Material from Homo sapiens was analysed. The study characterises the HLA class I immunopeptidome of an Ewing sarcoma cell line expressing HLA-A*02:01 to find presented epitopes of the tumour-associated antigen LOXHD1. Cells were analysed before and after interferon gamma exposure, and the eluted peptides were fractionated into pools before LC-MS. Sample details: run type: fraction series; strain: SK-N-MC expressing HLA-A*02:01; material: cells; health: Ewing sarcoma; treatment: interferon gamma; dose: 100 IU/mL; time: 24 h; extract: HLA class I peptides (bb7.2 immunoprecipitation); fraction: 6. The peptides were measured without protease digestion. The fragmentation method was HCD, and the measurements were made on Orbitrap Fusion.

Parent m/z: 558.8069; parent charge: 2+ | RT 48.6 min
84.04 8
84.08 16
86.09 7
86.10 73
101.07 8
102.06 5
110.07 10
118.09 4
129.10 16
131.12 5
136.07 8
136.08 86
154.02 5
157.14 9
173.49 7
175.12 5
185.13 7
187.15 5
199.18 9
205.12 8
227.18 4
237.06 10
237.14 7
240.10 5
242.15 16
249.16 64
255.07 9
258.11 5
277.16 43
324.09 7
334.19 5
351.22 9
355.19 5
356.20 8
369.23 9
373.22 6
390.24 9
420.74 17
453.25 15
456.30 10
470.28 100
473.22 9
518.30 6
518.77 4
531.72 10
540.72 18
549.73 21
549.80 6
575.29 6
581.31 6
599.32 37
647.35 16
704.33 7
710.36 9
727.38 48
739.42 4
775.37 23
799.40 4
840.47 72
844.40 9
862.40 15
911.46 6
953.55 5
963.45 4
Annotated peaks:
  373.22 y3 +PRT
  470.28 y4 +P
  599.32 y5 +E
  727.38 y6 +Q
  840.47 y7 +L
  420.74 y7++
  953.55 y8 +L
  277.16 b2 +YL
  390.24 b3 +L
  518.30 b4 +Q
  647.35 b5 +E
  102.06 y1-H2O
  356.20 y3-NH3
  453.25 y4-NH3
  581.31 y5-H2O
  710.36 y6-NH3
  355.19 y6-H2O++
  249.16 a2
  199.18 int(LL-CO)
  227.18 int(LL)
  240.10 int(QE-H2O)
  242.15 int(LQ)
  258.11 int(QE)
  351.22 int(PPR)
  84.04 imm E-H2O
  86.10 imm L/I
  101.07 imm Q
  136.08 imm Y
Assignment: YLLQEPPRT, firm, 99%
Mods: none
Precursor error: +1.6 ppm
Matched intensity: 69%
Source protein: PRKC apoptosis WT1 regulator protein (PAWR, Q96IZ0)
Protein positions: 213-221
Species: Homo sapiens
Neutral mass: 1115.599 Da
Residues whose order the peaks leave open: P7-T9